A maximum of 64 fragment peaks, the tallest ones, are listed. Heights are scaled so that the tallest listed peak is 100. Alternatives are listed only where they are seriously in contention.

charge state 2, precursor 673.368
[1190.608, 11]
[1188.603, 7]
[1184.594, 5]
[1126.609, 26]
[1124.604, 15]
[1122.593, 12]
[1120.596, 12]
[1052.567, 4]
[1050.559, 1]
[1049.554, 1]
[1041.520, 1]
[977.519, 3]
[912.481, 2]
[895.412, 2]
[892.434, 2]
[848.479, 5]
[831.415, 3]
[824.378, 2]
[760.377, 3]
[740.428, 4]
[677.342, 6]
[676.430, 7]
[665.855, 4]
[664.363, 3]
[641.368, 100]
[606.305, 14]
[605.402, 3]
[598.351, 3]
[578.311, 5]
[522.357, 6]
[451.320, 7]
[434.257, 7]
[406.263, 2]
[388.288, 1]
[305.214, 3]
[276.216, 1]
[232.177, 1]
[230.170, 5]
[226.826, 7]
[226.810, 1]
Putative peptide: (tmtpro)-EGDAM(ox)AK(tmtpro)
Estimated probability: 0.99
Next best: none
Mods: a TMTpro tag on the N-terminus, oxidation on M5 and a TMTpro tag on K7
Elemental formula: C44[13C]14H98N10[15N]4O19S
Backbone bonds with an ion: 5 of 6
Order taken from the database: G2-D3
Labelled peaks: prec-CH4SO++ = 641.368, b3 = 606.305, b1 = 434.257, y1 = 451.320, y4-CH4SO = 676.430, b4 = 677.342, y2 = 522.357, y6-CH4SO = 848.479, a3 = 578.311, y4 = 740.428, b5-CH4SO = 760.377, intact tag = 305.214, b6-CH4SO = 831.415, prec-H2O++ = 664.363, b5 = 824.378, b6 = 895.412, y6 = 912.481, a1 = 406.263

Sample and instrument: For digestion, trypsin was used. The spectra were recorded on Orbitrap Fusion Lumos.